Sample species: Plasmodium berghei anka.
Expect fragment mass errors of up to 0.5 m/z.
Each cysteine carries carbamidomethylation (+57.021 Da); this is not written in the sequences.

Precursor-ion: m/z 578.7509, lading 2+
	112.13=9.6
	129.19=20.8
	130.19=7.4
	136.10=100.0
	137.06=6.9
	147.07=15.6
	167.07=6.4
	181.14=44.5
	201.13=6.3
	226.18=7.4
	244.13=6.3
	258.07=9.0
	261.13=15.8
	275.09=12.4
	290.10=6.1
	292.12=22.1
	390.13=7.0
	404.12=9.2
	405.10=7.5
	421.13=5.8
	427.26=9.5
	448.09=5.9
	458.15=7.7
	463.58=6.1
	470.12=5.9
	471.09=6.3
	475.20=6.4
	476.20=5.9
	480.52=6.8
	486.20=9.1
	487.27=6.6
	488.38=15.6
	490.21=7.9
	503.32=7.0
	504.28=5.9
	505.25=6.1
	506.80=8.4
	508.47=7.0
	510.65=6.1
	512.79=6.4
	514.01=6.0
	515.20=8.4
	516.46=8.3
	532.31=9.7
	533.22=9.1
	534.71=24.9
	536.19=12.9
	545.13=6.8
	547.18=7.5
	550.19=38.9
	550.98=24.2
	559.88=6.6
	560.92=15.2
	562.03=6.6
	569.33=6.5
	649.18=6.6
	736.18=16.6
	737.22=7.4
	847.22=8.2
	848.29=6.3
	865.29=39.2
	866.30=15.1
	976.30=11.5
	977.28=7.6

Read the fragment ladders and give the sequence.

Precursor neutral mass is 1155.487 Da (m/z 578.7509, charge state 2+).

The y ladder begins at 19.018 (water plus a proton) and is read from the C-terminus:
y1 147.07: +128.05 = K/Q
y2 261.13: +114.06 = N
y3 390.13: +129.00 = E
y4 550.19: +160.06 = C(+57.02)
y5 649.18: +98.99 = V
y6 736.18: +87.00 = S
y7 865.29: +129.11 = E
Mass difference, last y ion to MH+: 291.20 = possibly C(+57.02) + M, or K/Q + Y

b series, read from the N-terminus, beginning at a proton (1.007):
b2 292.12: +291.11 = possibly C(+57.02) + M, or K/Q + Y
b3 421.13: +129.01 = E

Putting the steps together: <gap 291.11>ESVCEN(K/Q). This is not a full sequence.

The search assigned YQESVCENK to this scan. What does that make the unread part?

The gap of 291.11 is YQ, calculated 291.122.
Calculated mass 1155.487 Da; observed 1155.487 Da.

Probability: 0.99
Fragment ions:
y1: 147.07
y2-NH3: 244.13
y2: 261.13
b2-NH3: 275.09
b2: 292.12
y3: 390.13
b3-NH3: 404.12
b3: 421.13
y8-H2O 2+: 488.38
b4-H2O: 490.21
y4: 550.19
y5: 649.18
y6: 736.18
y6 iso1: 737.22
y7: 865.29
y7 iso1: 866.30
y8-NH3: 976.30
y8-NH3 iso1: 977.28